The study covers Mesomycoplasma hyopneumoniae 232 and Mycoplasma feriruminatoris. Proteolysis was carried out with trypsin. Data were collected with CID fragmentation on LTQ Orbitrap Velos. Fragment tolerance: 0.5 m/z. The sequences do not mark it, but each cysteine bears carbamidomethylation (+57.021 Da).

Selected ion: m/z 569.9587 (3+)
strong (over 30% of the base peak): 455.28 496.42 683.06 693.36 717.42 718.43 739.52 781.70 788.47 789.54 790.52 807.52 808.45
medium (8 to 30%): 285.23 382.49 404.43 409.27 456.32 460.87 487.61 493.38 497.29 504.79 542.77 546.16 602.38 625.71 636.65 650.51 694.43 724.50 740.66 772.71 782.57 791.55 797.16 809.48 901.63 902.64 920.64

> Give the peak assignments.
y6^2 404.43, y3 409.27, b4 455.28, b4+i 456.32, y7^2 460.87, y8^2 496.42, b5 602.38, b11^2 650.51, y5 693.36, y5+i 694.43, b6 717.42, b6+i 718.43, b13^2 781.70, b7 788.47, b7+i 789.54, y6 807.52, y6+i 808.45, b8 901.63, b8+i 902.64, y7 920.64

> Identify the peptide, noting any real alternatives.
{"RLNAFDALNFHFDK": 0.99}